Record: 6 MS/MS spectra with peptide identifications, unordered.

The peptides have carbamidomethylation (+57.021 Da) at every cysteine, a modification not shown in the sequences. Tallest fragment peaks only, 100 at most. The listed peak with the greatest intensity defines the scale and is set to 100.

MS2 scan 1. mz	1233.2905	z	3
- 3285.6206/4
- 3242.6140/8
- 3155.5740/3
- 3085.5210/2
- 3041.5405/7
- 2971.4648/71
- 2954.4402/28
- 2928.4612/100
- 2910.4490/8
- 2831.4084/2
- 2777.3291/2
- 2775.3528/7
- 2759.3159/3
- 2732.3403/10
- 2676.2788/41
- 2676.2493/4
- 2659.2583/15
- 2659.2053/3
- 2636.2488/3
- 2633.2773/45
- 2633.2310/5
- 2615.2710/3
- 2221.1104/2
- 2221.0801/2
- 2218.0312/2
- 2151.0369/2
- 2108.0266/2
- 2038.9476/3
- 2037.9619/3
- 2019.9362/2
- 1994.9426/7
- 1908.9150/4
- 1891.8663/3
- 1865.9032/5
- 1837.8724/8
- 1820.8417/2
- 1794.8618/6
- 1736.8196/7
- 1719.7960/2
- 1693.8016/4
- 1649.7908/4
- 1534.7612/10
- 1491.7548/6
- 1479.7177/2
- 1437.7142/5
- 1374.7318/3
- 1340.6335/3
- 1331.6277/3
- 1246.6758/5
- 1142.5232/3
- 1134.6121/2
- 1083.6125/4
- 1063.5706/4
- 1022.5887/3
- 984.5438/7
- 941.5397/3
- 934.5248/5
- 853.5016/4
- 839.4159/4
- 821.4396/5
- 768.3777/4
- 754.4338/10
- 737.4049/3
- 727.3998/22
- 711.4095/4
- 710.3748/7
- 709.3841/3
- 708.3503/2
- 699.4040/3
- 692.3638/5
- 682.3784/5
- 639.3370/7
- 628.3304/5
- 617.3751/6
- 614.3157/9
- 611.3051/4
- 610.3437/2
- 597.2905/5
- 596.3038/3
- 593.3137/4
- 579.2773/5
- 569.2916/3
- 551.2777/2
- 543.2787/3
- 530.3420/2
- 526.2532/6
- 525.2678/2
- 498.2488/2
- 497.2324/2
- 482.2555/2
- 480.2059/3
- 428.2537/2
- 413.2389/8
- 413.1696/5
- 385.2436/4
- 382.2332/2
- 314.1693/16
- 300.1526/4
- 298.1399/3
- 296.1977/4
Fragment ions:
296.20 int PVV
298.14 int PAE
300.15 int AEV
314.17 b3
385.24 a4
413.17 int PAED
413.24 b4
526.25 int PAEDL
530.34 y4
596.30 b6-H2O
597.29 b6-NH3
614.32 b6
617.38 y5
639.34 int PAEDLI
699.40 a7
709.38 b7-H2O
710.37 b7-NH3
727.40 b7
737.40 y6-NH3
754.43 y6
853.50 y7
984.54 y8
1022.59 b10
1083.61 y9
1246.68 y10
1374.73 y12
1437.71 y26++
1534.76 y13
1649.79 y14
1719.80 y15-NH3
1736.82 y15
1820.84 y16-NH3
1837.87 y16
1908.92 y17
2019.94 y18-H2O
2037.96 y18
2038.95 y18 isotope
2151.04 y19
2615.27 b25
2659.26 y24-NH3
2676.28 y24
2775.35 y25
2954.44 y27-NH3
2971.46 y27
3285.62 y30
Assignment: LAEVSNLPVVPAEDLIEATSDCGAYVMVHSALK[+43.0058]R
Confidence: very likely
Elemental formula: C160H261N43O53S2; Precursor mass error: +0.1 ppm

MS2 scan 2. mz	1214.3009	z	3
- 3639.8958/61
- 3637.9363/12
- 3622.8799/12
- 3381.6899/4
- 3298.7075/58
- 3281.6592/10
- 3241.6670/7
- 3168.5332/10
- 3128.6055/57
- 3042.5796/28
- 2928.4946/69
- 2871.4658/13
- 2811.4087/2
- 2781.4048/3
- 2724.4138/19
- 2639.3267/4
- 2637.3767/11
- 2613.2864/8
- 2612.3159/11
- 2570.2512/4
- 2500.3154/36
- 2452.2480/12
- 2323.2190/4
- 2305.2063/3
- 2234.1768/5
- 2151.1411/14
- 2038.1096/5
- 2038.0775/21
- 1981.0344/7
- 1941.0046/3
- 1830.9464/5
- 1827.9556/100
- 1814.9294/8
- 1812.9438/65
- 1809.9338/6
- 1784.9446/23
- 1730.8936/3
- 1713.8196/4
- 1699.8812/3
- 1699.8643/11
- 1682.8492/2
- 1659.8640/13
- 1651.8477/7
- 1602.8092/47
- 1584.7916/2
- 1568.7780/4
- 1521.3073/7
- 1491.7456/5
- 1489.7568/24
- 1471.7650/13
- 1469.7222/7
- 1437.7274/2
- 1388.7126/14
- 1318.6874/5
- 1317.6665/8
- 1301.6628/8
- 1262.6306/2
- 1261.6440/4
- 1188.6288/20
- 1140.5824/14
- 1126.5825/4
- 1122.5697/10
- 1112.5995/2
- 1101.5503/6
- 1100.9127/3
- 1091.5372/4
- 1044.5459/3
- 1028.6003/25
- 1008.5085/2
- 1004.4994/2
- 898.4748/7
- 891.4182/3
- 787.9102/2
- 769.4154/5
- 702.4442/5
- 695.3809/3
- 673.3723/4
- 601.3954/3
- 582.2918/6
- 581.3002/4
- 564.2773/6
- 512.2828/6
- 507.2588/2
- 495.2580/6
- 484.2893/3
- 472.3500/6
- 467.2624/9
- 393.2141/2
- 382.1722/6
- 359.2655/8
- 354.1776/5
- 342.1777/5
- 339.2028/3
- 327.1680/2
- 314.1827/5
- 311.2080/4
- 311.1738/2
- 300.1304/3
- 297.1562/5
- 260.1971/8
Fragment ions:
260.20 y2
314.18 a4
327.17 int PTQ
339.20 int LPAG
342.18 b4
359.27 y3
382.17 b5-NH3
472.35 y4
484.29 a6
495.26 b6-NH3
512.28 b6
581.30 b7-H2O
582.29 b7-NH3
601.40 y5
673.37 int PVEHPL
695.38 b8-NH3
702.44 y6
769.42 b9
898.47 b10-H2O
1028.60 y9
1112.60 a12
1122.57 b12-H2O
1126.58 b23++
1140.58 b12
1188.63 y10
1317.67 y11
1318.69 b14-H2O
1388.71 y12
1469.72 b29++
1471.77 y13-H2O
1489.76 y13
1521.31 y28++
1584.79 b31++
1602.81 b16
1659.86 y15
1682.85 b17-NH3
1699.86 b17
1730.89 y16
1784.94 a18
1809.93 y17-H2O
1812.94 b18
1827.96 y17
1981.03 b20
2038.08 b21
2151.14 b22
2234.18 b23-H2O
2305.21 b24-H2O
2323.22 b24
2452.25 b25
2500.32 y23
2612.32 b26
2613.29 b26 isotope
2637.38 y24
2724.41 y25
2871.47 y26
2928.49 y27
3128.61 y29
3168.53 b31
3241.67 y30
3281.66 b32
3298.71 y31
3639.90 p
Assignment: GNAVGLSLGFSHPVEHPLPAGITAECPTQTEIVLK as its M+1 isotope
Confidence: near certain
Elemental formula: C162H259N43O50S; From protein: Large ribosomal subunit protein uL6 (rplF, A0ABD0BZV8)

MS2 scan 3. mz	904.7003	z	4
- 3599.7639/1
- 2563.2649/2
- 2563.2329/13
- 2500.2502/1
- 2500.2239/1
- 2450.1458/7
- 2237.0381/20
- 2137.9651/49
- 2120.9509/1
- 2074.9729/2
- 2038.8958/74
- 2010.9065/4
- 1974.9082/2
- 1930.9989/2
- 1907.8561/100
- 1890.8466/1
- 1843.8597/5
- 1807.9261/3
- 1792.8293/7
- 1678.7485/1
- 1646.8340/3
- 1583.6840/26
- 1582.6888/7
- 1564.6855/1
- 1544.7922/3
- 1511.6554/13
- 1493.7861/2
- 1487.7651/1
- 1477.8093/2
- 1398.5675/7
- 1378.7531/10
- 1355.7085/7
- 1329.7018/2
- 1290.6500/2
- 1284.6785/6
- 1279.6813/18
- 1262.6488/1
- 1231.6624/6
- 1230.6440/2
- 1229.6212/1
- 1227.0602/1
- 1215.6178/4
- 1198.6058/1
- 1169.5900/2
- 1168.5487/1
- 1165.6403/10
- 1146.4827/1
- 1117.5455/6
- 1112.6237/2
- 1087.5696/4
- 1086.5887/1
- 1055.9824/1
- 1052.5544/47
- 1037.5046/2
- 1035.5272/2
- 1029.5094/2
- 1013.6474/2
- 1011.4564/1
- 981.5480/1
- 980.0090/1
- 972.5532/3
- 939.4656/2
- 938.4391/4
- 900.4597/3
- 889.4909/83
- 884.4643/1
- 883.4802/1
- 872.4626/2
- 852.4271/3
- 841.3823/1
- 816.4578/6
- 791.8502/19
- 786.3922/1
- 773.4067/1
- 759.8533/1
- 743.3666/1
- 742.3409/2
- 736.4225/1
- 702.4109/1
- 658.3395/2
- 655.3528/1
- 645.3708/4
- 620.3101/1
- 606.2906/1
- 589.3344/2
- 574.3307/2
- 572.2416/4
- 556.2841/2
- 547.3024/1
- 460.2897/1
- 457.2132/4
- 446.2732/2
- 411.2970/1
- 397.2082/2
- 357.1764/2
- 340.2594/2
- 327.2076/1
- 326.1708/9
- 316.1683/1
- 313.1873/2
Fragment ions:
313.19 int VVN
316.17 int PFA
326.17 int PID
327.21 int VNL
397.21 int DIAP
446.27 y4
457.21 b4
556.28 int PIDMV
572.24 b5
574.33 y5
645.37 y6
655.35 int PIDMVV
742.34 b7
791.85 b14++
872.46 y8-NH3
889.49 y8
1035.53 y9-NH3
1052.55 y9
1146.48 b10
1165.64 y10
1168.55 b21++
1262.65 y11-NH3
1279.68 y11
1378.75 y12
1398.57 b12
1477.81 y13
1511.66 b13
1564.69 b14-H2O
1582.69 b14
1583.68 b14 isotope
1792.83 b16
1843.86 b17-CH4SO
1890.85 b17-NH3
1907.86 b17
1974.91 b18-CH4SO
2010.91 a18
2038.90 b18
2120.95 b19-NH3
2137.97 b19
2237.04 b20
2450.15 b22
2563.23 b23
Assignment: RGQDDGIM[+15.9949]EQHDIAPIDMVVVNLYPFAQTVAR as its M+1 isotope
Confidence: near certain
Elemental formula: C157H248N44O50S2; From protein: Bifunctional purine biosynthesis protein PurH (purH, A0A330GEI7)

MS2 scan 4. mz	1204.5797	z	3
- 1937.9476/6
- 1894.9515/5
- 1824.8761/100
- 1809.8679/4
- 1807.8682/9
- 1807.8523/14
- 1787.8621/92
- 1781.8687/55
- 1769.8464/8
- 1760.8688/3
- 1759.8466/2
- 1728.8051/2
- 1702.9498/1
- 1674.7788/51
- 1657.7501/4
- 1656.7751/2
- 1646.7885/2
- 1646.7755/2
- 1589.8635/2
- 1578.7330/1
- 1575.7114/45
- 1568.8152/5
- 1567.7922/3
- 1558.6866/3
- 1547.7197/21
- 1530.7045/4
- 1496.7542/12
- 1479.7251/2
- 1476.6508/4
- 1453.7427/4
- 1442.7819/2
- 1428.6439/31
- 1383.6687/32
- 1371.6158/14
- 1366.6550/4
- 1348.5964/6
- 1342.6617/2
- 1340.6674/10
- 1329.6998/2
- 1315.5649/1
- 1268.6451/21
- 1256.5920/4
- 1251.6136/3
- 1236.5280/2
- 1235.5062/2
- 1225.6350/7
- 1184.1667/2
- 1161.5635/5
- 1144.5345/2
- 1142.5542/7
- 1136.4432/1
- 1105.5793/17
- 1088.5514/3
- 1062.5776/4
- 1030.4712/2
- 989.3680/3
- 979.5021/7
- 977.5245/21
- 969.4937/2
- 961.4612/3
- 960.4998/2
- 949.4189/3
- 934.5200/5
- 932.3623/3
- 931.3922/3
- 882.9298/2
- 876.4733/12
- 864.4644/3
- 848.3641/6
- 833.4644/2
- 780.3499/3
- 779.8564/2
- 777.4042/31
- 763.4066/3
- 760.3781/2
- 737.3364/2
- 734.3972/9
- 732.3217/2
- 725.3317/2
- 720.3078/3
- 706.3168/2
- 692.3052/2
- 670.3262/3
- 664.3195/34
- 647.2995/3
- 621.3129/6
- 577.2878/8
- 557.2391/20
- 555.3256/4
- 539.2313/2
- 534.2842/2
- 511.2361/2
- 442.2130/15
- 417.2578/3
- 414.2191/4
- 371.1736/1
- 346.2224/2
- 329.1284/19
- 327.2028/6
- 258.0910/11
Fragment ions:
258.09 int PC
327.20 b3
329.13 int PCA
346.22 y2
371.17 int LPC
417.26 y3
442.21 int LPCA
557.24 int PCAID
577.29 y4
647.30 y5-NH3
664.32 y5
706.32 b13-NH3++
720.31 int PCAIDY
760.38 y6-NH3
763.41 b7
777.40 y6
864.46 b8
876.47 y7
960.50 y8-NH3
977.52 y8
1088.55 y9-NH3
1105.58 y9
1142.55 b10
1251.61 y10-NH3
1256.59 b11
1268.65 y10
1366.66 y11-NH3
1371.62 b12
1383.67 y11
1428.64 b13
1479.73 y12-NH3
1496.75 y12
1547.72 a14
1558.69 b14-NH3
1567.79 y13
1568.82 y13 isotope
1575.71 b14
1646.79 a15
1656.78 b15-H2O
1657.75 b15-NH3
1674.78 b15
1759.85 a16
1760.87 a16 isotope
1769.85 b16-H2O
1787.86 b16
1807.85 y15-NH3
1824.88 y15
1937.95 y16
Assignment: VNLIGEHTDYNDGFVLPCAIDYQTVISCAK[+43.0058]R
Confidence: very likely
Elemental formula: C157H243N43O51S2; Precursor mass error: -0.3 ppm; From protein: Galactokinase (galK, A0A7H8UJ71)

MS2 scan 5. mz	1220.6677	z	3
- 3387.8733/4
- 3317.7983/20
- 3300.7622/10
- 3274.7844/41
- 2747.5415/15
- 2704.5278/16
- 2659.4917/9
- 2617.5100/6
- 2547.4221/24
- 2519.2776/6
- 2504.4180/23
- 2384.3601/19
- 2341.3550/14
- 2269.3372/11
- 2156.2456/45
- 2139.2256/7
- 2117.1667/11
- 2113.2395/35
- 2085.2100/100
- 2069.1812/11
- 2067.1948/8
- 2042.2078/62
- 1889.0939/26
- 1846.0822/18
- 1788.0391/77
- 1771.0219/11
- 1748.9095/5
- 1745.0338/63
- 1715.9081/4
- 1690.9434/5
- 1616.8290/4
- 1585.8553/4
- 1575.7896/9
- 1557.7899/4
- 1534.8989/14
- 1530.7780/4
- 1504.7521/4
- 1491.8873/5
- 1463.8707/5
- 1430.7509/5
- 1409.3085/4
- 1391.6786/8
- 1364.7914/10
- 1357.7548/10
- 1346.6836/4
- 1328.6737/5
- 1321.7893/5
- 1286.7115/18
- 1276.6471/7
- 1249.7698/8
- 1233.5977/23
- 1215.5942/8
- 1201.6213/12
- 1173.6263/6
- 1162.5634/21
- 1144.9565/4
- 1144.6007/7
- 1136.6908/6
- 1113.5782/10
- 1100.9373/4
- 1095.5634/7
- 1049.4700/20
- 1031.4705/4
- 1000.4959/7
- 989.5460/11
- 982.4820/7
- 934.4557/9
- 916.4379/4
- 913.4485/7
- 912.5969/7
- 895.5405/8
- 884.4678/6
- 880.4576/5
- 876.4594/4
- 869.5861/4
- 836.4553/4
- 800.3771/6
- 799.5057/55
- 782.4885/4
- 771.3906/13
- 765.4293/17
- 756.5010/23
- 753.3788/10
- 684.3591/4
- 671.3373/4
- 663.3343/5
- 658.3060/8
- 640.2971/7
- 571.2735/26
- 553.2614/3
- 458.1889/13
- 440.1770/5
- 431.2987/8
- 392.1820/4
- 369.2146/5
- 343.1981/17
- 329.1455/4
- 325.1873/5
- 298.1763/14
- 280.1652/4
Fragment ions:
280.17 int LPS-H2O
298.18 int LPS
325.19 b3-H2O
329.15 int PSGS
343.20 b3
369.21 int APVT
392.18 int LYD
431.30 y3
458.19 int PSGSE
571.27 int PSGSEL
671.34 b7
782.49 y7-NH3
799.51 y7
800.38 b8
912.60 y8
982.48 b10-H2O
1000.50 b10
1095.56 b11-H2O
1113.58 b11
1136.69 y10
1249.77 y11
1276.65 b12
1364.79 y12
1391.68 b13
1463.87 y13
1504.75 b14
1534.90 y14
1557.79 b15-H2O
1575.79 b15
1771.02 y17-NH3
1788.04 y17
1889.09 y18
2067.19 y20-H2O
2085.21 y20
2139.23 y21-NH3
2156.25 y21
2269.34 y22
2384.36 y23
2547.42 y24
2747.54 y26
3300.76 y32-NH3
3317.80 y32
Assignment: TQLPSGSELSLYDIAPVTPGVAVDLSHIPTAVK[+43.0058]IK
Confidence: very likely
Elemental formula: C165H271N41O52; Precursor mass error: -0.2 ppm; From protein: Malate dehydrogenase (mdh, A0A7H8UCD5)

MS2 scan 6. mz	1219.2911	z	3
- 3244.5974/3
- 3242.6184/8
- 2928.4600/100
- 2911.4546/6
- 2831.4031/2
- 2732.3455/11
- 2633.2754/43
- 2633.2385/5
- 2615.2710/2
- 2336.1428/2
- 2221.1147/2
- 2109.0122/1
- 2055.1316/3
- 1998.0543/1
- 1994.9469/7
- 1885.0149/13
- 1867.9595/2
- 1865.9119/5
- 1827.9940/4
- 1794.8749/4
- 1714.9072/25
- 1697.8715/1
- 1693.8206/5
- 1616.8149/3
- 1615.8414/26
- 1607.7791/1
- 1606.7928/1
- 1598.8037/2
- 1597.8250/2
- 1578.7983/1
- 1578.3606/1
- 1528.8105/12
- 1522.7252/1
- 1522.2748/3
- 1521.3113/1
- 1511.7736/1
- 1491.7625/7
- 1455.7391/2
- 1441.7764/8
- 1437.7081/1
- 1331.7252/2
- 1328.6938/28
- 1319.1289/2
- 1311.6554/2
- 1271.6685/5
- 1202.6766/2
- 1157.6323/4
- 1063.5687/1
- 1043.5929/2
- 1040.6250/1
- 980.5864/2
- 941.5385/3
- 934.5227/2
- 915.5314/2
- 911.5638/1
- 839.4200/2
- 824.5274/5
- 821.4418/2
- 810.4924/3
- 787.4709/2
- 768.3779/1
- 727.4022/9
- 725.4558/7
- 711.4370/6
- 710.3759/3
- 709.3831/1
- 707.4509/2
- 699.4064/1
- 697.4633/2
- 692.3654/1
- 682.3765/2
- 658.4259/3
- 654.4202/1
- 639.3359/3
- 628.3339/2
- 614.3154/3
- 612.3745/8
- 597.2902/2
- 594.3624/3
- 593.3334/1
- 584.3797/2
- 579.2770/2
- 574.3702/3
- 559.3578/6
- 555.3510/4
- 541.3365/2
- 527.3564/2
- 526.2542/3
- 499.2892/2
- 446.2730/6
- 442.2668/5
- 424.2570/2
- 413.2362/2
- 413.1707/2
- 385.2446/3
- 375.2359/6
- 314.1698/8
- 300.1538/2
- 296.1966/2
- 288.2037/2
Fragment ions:
296.20 int PVV
300.15 int AEV
314.17 b3
385.24 a4
413.17 int PAED
413.24 b4
424.26 int NLPV
526.25 int PAEDL
574.37 y5
593.33 y10-H2O++
597.29 b6-NH3
614.32 b6
639.34 int PAEDLI
699.41 a7
709.38 b7-H2O
710.38 b7-NH3
711.44 y6
727.40 b7
810.49 y7
941.54 y8
1331.73 y12
1455.74 y27-H2O++
1491.76 y13
1606.79 y14
1607.78 y14 isotope
1693.82 y15
1794.87 y16
1865.91 y17
1994.95 y18
2221.11 y20
2336.14 y21
2615.27 b25
2633.28 y24
2732.35 y25
2831.40 y26
2911.45 y27-NH3
2928.46 y27
3242.62 y30
Assignment: LAEVSNLPVVPAEDLIEATSDCGAYVMVHSALKR as its M+1 isotope
Confidence: near certain
Elemental formula: C159H260N42O52S2

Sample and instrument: Material from Enterobacter cloacae was analysed. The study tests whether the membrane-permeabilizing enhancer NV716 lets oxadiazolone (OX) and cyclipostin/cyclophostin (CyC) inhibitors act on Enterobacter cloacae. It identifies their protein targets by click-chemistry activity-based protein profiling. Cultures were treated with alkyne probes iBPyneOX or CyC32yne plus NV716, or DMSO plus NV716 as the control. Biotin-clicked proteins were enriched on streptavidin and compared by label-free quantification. Cells treated overnight with probe plus NV716 were bead-lysed, clicked to desthiobiotin-PEG3-azide and enriched on streptavidin. Proteins ran briefly into a NuPAGE gel and were trypsin digested. LC-MS/MS ran on a Q Exactive Plus with HCD, label-free quantification. Proteins were proteolysed with trypsin. Source instrument: Q Exactive Plus. Fragment peaks have been charge-reduced to 1+ wherever their charge could be determined.